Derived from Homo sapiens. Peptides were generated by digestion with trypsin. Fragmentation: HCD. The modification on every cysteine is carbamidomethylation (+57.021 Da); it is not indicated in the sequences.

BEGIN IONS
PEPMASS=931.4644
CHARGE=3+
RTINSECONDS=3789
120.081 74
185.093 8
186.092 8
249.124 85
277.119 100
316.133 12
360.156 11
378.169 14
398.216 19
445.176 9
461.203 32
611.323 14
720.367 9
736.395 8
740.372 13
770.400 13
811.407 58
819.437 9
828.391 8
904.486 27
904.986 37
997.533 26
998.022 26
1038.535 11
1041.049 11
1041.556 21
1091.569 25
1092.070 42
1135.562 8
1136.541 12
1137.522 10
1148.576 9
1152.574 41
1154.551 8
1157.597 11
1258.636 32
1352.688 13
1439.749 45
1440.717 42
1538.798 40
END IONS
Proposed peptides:
- FETTMTSWGLVVSSINNIAENVNHK with an M+1 precursor, very likely, 90%
PTMs: none | Molecular formula: C122H191N33O40S | Bond coverage: 16 of 24 | Protein: Cobalamin binding intrinsic factor (CBLIF, P27352) | Protein positions: 359-383 | Neutral mass: 2791.371 Da (M+1 peak) | Residues whose order the peaks leave open: F1-E2, T4-M5, G9-L10, S14-I15, N17-I18, N21-V22, N23-K25
Assigned peaks:
- b2, 277.119
- a2, 249.124
- immonium F, 120.081
- y7, 811.407
- y20++ isotope, 1092.070
- y10, 1152.574
- y14, 1538.798
- y17++ isotope, 904.986
- b4-H2O, 461.203
- y17++, 904.486
- y18++, 997.533
- y20++, 1091.569
- y19++ isotope, 1041.556
- y3, 398.216
- y5, 611.323
- b3, 378.169
- y12, 1352.688
- y6, 740.372
- y9, 1038.535
- b3-H2O, 360.156
- y19++, 1041.049
- y15++, 819.437
- y21-NH3++, 1148.576
- y13++, 720.367
- y10-NH3, 1135.562